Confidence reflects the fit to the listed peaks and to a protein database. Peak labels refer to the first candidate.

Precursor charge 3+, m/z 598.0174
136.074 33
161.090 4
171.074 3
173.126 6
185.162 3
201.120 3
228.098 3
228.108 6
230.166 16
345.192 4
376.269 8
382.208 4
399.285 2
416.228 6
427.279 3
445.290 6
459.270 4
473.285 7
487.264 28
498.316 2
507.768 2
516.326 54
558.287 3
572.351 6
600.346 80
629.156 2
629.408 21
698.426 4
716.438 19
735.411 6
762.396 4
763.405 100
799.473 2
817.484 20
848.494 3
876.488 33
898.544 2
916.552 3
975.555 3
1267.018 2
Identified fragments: 136.074 [imm. Y]; 173.126 [int VT-28]; 201.120 [int VT]; 230.166 [whole tag]; 345.192 [b1]; 376.269 [y1]; 416.228 [b2]; 427.279 [y2-18]; 445.290 [y2]; 459.270 [a3]; 487.264 [b3]; 498.316 [y3-18]; 516.326 [y3]; 572.351 [a4]; 600.346 [b4]; 629.408 [y4]; 698.426 [y5-18]; 716.438 [y5]; 735.411 [a5]; 763.405 [b5]; 799.473 [y6-18]; 817.484 [y6]; 848.494 [a6]; 876.488 [b6]; 898.544 [y7-18]; 916.552 [y7]; 975.555 [b7]
First choice: (+229.16)-DAAIYLVTSLAS(-18.01)K(+229.16) (fairly high)
PTMs: a TMT 6/10/11-plex tag on the N-terminus, dehydration on S12 and a TMT 6/10/11-plex tag on K13
Formula: C77[13C]8H140N16[15N]2O23
Calculated monoisotopic mass: 1791.0548 Da
Error: -13.6 ppm
Explained intensity: 91%
Bond coverage: 12 of 12
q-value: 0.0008
Precursor neutral mass: 1791.030 Da

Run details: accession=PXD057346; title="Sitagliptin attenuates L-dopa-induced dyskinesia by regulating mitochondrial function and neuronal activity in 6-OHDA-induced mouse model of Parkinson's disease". Taxon: Mus musculus. Experimental condition: run type: fraction series; material: striatum; mixed conditions: vehicle + L-dopa and sitagliptin + L-dopa; fraction: fraction 07. enzyme=trypsin. Data were collected with HCD fragmentation on Orbitrap Exploris 240.